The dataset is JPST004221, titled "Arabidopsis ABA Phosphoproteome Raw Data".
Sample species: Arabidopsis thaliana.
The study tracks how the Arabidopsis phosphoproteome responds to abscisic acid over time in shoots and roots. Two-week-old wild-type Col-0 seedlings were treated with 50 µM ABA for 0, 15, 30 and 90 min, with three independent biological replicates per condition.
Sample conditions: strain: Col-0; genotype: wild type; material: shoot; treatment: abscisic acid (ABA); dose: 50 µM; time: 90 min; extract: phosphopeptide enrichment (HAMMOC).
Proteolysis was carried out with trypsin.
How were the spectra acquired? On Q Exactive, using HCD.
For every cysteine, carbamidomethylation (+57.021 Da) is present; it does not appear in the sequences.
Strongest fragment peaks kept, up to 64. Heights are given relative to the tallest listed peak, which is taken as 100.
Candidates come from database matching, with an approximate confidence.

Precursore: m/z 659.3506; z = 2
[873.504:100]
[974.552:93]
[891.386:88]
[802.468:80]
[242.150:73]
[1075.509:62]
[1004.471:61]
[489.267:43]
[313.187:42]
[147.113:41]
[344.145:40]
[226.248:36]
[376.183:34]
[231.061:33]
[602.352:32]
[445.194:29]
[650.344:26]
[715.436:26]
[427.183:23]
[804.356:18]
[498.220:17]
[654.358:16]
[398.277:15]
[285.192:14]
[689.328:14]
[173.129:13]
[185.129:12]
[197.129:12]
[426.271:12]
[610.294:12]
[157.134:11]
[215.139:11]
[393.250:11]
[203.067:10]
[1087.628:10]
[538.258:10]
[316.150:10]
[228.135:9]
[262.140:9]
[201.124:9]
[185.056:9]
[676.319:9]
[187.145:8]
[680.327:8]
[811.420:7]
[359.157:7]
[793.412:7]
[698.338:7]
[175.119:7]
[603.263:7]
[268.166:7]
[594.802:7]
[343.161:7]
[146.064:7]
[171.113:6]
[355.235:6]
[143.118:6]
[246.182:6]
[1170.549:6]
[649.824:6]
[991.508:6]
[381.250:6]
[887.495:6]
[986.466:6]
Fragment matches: {"y1": 147.113, "SL-28 internal": 173.129, "LT-28 internal": 187.145, "LT-18 internal": 197.129, "SL internal": 201.124, "a2": 203.067, "LT internal": 215.139, "LN internal": 228.135, "b2": 231.061, "y2": 262.140, "a3": 316.150, "LND internal": 343.161, "b3": 344.145, "y3-17": 359.157, "y3": 376.183, "b4-18": 427.183, "b4": 445.194, "y4": 489.267, "b5-18": 498.220, "y5": 602.352, "b6": 603.263, "precursor-18^2": 650.344, "b7-18": 698.338, "y6": 715.436, "y7": 802.468, "b8-18": 811.420, "y8": 873.504, "y9": 974.552, "y10": 1087.628}
Likeliest peptide: DDLTASLILNDK, probability 0.99
Modifications: none
Precursor mass error: +3.3 ppm
Explained intensity: 55%
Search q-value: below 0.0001